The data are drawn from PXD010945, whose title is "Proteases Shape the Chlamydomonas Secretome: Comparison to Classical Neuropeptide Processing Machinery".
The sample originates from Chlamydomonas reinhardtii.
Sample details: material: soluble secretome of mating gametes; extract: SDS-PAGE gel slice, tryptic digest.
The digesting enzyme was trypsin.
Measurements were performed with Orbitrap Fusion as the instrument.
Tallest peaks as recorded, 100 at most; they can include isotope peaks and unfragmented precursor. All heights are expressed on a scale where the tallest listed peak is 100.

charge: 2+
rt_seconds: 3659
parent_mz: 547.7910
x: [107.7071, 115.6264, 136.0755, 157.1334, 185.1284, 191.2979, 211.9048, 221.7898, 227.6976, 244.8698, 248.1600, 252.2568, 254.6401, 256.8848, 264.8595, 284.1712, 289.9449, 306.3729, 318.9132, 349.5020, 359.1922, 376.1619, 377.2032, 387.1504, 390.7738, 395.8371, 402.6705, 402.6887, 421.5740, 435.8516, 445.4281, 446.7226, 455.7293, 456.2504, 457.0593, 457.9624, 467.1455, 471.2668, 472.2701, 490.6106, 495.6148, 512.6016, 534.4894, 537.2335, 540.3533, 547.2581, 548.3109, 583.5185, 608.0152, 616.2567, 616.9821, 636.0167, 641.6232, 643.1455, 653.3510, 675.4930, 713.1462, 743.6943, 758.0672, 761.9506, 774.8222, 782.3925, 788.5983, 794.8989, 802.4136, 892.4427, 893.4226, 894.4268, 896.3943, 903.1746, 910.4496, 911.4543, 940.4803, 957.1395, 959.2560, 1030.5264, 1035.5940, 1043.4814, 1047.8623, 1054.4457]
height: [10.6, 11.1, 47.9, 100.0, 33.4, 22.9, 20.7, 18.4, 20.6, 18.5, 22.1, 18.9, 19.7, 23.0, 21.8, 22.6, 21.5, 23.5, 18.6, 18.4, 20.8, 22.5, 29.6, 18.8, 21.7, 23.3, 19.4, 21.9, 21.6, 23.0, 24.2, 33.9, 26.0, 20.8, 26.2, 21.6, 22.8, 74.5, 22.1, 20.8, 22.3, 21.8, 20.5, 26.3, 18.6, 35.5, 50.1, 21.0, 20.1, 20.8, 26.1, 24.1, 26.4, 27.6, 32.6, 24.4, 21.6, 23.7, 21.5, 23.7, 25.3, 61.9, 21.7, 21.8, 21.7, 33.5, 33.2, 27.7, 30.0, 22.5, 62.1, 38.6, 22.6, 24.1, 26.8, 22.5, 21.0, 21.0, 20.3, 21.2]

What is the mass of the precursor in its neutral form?
Applying (m/z − 1.00728) × 2 yields 1093.567 Da.

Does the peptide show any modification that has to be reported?
No, nothing to report.

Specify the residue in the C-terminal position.
K = lysine.

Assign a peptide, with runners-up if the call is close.
1) ALQEYLETK (near certain, 99%)

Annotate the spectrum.
136.08 -> imm Y | 157.13 -> a2 | 185.13 -> b2 | 248.16 -> y2 | 359.19 -> y3-H2O | 377.20 -> y3 | 446.72 -> y7-H2O++ | 455.73 -> y7++ | 653.35 -> y5 | 782.39 -> y6 | 892.44 -> y7-H2O | 893.42 -> y7-NH3 | 894.43 -> y7-NH3 iso1 | 910.45 -> y7 | 911.45 -> y7 iso1

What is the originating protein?
Dynein beta chain, flagellar outer arm (ODA4, Q39565), residues 1638 to 1646 (other genes whose proteins hold it: 1).